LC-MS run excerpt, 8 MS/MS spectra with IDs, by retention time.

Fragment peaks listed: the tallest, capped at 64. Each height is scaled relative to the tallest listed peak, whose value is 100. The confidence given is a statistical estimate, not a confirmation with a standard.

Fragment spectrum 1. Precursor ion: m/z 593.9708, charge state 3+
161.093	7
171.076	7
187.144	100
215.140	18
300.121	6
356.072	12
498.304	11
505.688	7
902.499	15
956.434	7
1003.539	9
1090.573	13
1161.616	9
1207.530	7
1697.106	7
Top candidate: TITSESASTTTTTHITK
Certainty: fairly high, 90%
Bond coverage: 6 of 16 | Specificity: one end was not made by the enzyme
Fragment matches:
161.093	7	n/a
171.076	7	n/a
187.144	100	a2
215.140	18	b2
300.121	6	n/a
356.072	12	n/a
498.304	11	y4
505.688	7	n/a
902.499	15	y8
956.434	7	n/a
1003.539	9	y9
1090.573	13	y10
1161.616	9	y11
1207.530	7	n/a
1697.106	7	n/a

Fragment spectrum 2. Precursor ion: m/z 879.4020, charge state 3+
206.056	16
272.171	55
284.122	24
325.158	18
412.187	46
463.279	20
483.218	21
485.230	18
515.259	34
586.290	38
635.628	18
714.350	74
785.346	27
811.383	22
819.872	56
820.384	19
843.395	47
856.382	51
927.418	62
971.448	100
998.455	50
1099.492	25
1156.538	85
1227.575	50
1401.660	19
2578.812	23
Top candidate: EAAAAAGGEGAAAPGEQAGGAGAEGAAGGEPR
Certainty: fairly high, 85%
Bond coverage: 14 of 31 | Specificity: one end was not made by the enzyme
Fragment matches:
206.056	16	n/a
272.171	55	y2
284.122	24	internal-PGE
325.158	18	n/a
412.187	46	n/a
463.279	20	n/a
483.218	21	internal-PGEQA
485.230	18	b6
515.259	34	y5
586.290	38	y6
635.628	18	n/a
714.350	74	y8
785.346	27	b10
811.383	22	n/a
819.872	56	y19²⁺
820.384	19	n/a
843.395	47	y9
856.382	51	b11
927.418	62	b12
971.448	100	y11
998.455	50	b13
1099.492	25	y13
1156.538	85	y14
1227.575	50	y15
1401.660	19	n/a
2578.812	23	n/a

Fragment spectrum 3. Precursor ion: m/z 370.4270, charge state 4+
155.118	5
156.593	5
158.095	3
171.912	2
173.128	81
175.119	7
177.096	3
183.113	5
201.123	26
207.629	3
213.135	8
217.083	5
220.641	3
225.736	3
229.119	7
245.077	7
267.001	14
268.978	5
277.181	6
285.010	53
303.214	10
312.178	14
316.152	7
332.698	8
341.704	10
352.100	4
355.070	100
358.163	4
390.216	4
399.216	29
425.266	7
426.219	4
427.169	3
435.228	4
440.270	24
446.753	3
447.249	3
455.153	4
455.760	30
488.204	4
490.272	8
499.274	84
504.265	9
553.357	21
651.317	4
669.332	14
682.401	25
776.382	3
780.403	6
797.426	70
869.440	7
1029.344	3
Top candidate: LDSDHLEEDIHR
Certainty: fairly high, 85%
Bond coverage: 6 of 11 | Specificity: one end was not made by the enzyme
Fragment matches:
155.118	5	n/a
156.593	5	y2²⁺
158.095	3	y1-NH3
171.912	2	n/a
173.128	81	n/a
175.119	7	y1
177.096	3	n/a
183.113	5	n/a
201.123	26	a2
207.629	3	n/a
213.135	8	y3²⁺
217.083	5	n/a
220.641	3	n/a
225.736	3	n/a
229.119	7	b2
245.077	7	n/a
267.001	14	n/a
268.978	5	n/a
277.181	6	n/a
285.010	53	n/a
303.214	10	n/a
312.178	14	y2
316.152	7	b3
332.698	8	n/a
341.704	10	n/a
352.100	4	n/a
355.070	100	n/a
358.163	4	n/a
390.216	4	n/a
399.216	29	n/a
425.266	7	y3
426.219	4	n/a
427.169	3	n/a
435.228	4	n/a
440.270	24	n/a
446.753	3	n/a
447.249	3	n/a
455.153	4	n/a
455.760	30	n/a
488.204	4	n/a
490.272	8	n/a
499.274	84	n/a
504.265	9	n/a
553.357	21	n/a
651.317	4	y5-H2O
669.332	14	y5
682.401	25	n/a
776.382	3	n/a
780.403	6	n/a
797.426	70	n/a
869.440	7	n/a
1029.344	3	n/a

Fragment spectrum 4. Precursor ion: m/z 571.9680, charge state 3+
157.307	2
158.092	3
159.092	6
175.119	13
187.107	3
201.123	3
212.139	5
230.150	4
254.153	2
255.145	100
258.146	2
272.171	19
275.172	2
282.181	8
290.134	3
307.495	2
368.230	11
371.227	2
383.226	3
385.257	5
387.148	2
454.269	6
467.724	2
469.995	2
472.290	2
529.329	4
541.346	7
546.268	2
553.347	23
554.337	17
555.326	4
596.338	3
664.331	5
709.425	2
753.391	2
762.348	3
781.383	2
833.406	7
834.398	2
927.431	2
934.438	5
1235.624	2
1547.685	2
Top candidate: KLEPQIATASEYAHR
Certainty: fairly high, 90%
Bond coverage: 8 of 14 | Specificity: one end was not made by the enzyme
Fragment matches:
157.307	2	n/a
158.092	3	y1-NH3
159.092	6	n/a
175.119	13	y1
187.107	3	n/a
201.123	3	n/a
212.139	5	n/a
230.150	4	n/a
254.153	2	n/a
255.145	100	n/a
258.146	2	n/a
272.171	19	n/a
275.172	2	n/a
282.181	8	n/a
290.134	3	n/a
307.495	2	n/a
368.230	11	n/a
371.227	2	b3
383.226	3	n/a
385.257	5	n/a
387.148	2	n/a
454.269	6	n/a
467.724	2	y8²⁺
469.995	2	n/a
472.290	2	n/a
529.329	4	n/a
541.346	7	n/a
546.268	2	y4
553.347	23	n/a
554.337	17	n/a
555.326	4	n/a
596.338	3	b5
664.331	5	n/a
709.425	2	b6
753.391	2	n/a
762.348	3	y6
781.383	2	n/a
833.406	7	y7
834.398	2	n/a
927.431	2	n/a
934.438	5	y8
1235.624	2	n/a
1547.685	2	n/a

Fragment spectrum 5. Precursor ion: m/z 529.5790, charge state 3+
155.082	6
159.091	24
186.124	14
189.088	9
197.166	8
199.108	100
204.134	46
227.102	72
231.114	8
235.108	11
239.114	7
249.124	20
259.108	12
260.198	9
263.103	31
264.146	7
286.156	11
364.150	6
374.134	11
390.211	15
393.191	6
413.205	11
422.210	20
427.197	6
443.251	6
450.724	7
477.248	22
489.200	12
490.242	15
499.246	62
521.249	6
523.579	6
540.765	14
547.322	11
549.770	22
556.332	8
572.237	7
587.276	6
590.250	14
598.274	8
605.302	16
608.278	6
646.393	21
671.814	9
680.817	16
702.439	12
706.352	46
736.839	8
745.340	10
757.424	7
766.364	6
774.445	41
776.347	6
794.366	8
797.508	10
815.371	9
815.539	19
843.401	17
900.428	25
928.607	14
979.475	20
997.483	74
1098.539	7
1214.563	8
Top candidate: PEFDTPGHTQSWGK
Certainty: high, 99%
Bond coverage: 11 of 13 | Specificity: one end was not made by the enzyme
Fragment matches:
155.082	6	internal-PG
159.091	24	imm. W
186.124	14	y2-H2O
189.088	9	n/a
197.166	8	n/a
199.108	100	a2
204.134	46	y2
227.102	72	b2
231.114	8	n/a
235.108	11	internal-FD-CO
239.114	7	internal-HT
249.124	20	n/a
259.108	12	n/a
260.198	9	n/a
263.103	31	internal-FD
264.146	7	n/a
286.156	11	n/a
364.150	6	internal-FDT
374.134	11	n/a
390.211	15	y3
393.191	6	internal-TPGH
413.205	11	y7-H2O²⁺
422.210	20	y7²⁺
427.197	6	n/a
443.251	6	n/a
450.724	7	y8²⁺
477.248	22	y4
489.200	12	b4
490.242	15	y9-H2O²⁺
499.246	62	y9²⁺
521.249	6	internal-PGHTQ
523.579	6	precursor-H2O³⁺
540.765	14	y10-H2O²⁺
547.322	11	n/a
549.770	22	y10²⁺
556.332	8	n/a
572.237	7	b5-H2O
587.276	6	n/a
590.250	14	b5
598.274	8	y11-H2O²⁺
605.302	16	y5
608.278	6	internal-PGHTQS
646.393	21	n/a
671.814	9	y12-H2O²⁺
680.817	16	y12²⁺
702.439	12	n/a
706.352	46	y6
736.839	8	y13-NH3²⁺
745.340	10	y13²⁺
757.424	7	n/a
766.364	6	n/a
774.445	41	n/a
776.347	6	n/a
794.366	8	n/a
797.508	10	n/a
815.371	9	n/a
815.539	19	n/a
843.401	17	y7
900.428	25	y8
928.607	14	n/a
979.475	20	y9-H2O
997.483	74	y9
1098.539	7	y10
1214.563	8	n/a

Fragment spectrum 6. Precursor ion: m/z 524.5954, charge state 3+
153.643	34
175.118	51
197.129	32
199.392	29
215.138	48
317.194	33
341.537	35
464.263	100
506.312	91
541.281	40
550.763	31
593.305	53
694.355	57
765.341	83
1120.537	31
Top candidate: KDFSATDLTEFAAR
Certainty: fairly high, 90%
Bond coverage: 6 of 13 | Specificity: one end was not made by the enzyme
Fragment matches:
153.643	34	n/a
175.118	51	y1
197.129	32	internal-LT-H2O
199.392	29	n/a
215.138	48	internal-LT
317.194	33	y3
341.537	35	n/a
464.263	100	y4
506.312	91	n/a
541.281	40	n/a
550.763	31	n/a
593.305	53	y5
694.355	57	y6
765.341	83	b7
1120.537	31	n/a

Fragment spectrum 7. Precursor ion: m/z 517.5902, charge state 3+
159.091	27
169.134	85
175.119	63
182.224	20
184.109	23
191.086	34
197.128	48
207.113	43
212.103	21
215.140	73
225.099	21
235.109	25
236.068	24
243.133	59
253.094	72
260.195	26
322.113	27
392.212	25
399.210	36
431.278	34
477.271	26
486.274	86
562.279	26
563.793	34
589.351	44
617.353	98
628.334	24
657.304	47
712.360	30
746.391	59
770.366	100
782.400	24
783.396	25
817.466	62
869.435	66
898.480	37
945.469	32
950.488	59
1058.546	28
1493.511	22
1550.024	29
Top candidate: DHSFLGFEWQKR as its M+1 isotope
Certainty: high, 99%
Bond coverage: 7 of 11
Fragment matches:
159.091	27	imm. W
169.134	85	n/a
175.119	63	y1
182.224	20	n/a
184.109	23	n/a
191.086	34	n/a
197.128	48	n/a
207.113	43	n/a
212.103	21	n/a
215.140	73	n/a
225.099	21	a2
235.109	25	n/a
236.068	24	n/a
243.133	59	n/a
253.094	72	b2
260.195	26	n/a
322.113	27	b3-H2O
392.212	25	n/a
399.210	36	n/a
431.278	34	y3
477.271	26	n/a
486.274	86	n/a
562.279	26	n/a
563.793	34	n/a
589.351	44	n/a
617.353	98	y4
628.334	24	n/a
657.304	47	b6
712.360	30	n/a
746.391	59	y5
770.366	100	n/a
782.400	24	n/a
783.396	25	n/a
817.466	62	n/a
869.435	66	n/a
898.480	37	n/a
945.469	32	n/a
950.488	59	y7
1058.546	28	n/a
1493.511	22	n/a
1550.024	29	n/a

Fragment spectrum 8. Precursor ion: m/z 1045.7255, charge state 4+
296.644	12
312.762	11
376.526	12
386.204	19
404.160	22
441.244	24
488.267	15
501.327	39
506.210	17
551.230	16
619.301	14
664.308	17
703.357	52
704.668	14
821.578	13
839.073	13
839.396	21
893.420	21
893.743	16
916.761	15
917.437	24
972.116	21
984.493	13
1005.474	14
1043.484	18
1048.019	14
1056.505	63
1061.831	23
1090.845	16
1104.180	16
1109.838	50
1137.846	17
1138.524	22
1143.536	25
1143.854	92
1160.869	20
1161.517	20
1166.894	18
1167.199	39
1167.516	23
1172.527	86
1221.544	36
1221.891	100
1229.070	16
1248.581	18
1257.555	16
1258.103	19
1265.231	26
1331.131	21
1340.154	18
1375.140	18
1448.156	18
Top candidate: LSGQMFSTGSGNTYAYGVMDSGYRQDLSPEEAYDLGRR as its M+1 isotope
Certainty: fairly high, 90%
Bond coverage: 14 of 37
Fragment matches:
296.644	12	n/a
312.762	11	n/a
376.526	12	n/a
386.204	19	b4
404.160	22	internal-SGQM
441.244	24	n/a
488.267	15	n/a
501.327	39	y4
506.210	17	n/a
551.230	16	n/a
619.301	14	n/a
664.308	17	b6
703.357	52	y12²⁺
704.668	14	y18³⁺
821.578	13	n/a
839.073	13	n/a
839.396	21	n/a
893.420	21	n/a
893.743	16	n/a
916.761	15	y24³⁺
917.437	24	n/a
972.116	21	n/a
984.493	13	y16²⁺
1005.474	14	n/a
1043.484	18	n/a
1048.019	14	n/a
1056.505	63	y18²⁺
1061.831	23	y28³⁺
1090.845	16	y29³⁺
1104.180	16	n/a
1109.838	50	y30³⁺
1137.846	17	n/a
1138.524	22	n/a
1143.536	25	y31³⁺
1143.854	92	n/a
1160.869	20	n/a
1161.517	20	n/a
1166.894	18	n/a
1167.199	39	n/a
1167.516	23	b12
1172.527	86	y32³⁺
1221.544	36	y33³⁺
1221.891	100	n/a
1229.070	16	y21²⁺
1248.581	18	y22-H2O²⁺
1257.555	16	b24-NH3²⁺
1258.103	19	n/a
1265.231	26	y34³⁺
1331.131	21	n/a
1340.154	18	n/a
1375.140	18	n/a
1448.156	18	n/a

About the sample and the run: The sample was taken from Mus musculus. The sample was digested using trypsin. Instrument: Orbitrap Exploris 480; fragmentation: HCD.